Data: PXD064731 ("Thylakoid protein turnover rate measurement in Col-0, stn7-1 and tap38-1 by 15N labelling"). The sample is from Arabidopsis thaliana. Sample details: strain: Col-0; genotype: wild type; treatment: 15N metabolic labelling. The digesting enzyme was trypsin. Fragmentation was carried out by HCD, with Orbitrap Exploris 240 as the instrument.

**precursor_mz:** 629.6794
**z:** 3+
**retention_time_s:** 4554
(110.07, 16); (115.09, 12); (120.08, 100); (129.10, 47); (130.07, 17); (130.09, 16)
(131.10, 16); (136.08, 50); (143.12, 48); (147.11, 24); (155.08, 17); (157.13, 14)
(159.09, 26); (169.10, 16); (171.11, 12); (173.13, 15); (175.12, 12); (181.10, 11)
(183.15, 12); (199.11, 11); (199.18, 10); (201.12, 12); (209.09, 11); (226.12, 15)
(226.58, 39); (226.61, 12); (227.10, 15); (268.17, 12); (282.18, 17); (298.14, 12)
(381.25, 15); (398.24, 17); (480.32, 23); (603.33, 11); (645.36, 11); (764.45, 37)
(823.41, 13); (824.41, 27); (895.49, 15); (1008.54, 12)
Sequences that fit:
1) LSFSYPALLMPLIHER (possible, 45%)
2) LSFSYPALIMPLIHER (possible, 45%)
The sequence fits with Ile and with Leu.
Measured neutral mass: 1886.016 Da
Interpreted peaks, taking the likeliest candidate:
- y1, 175.12
- y6, 764.45
- y7, 895.49
- y11++, 645.36
- b2, 201.12
- a2, 173.13
- internal-PAL, 282.18
- imm(H), 110.07
- imm(F), 120.08
- imm(Y), 136.08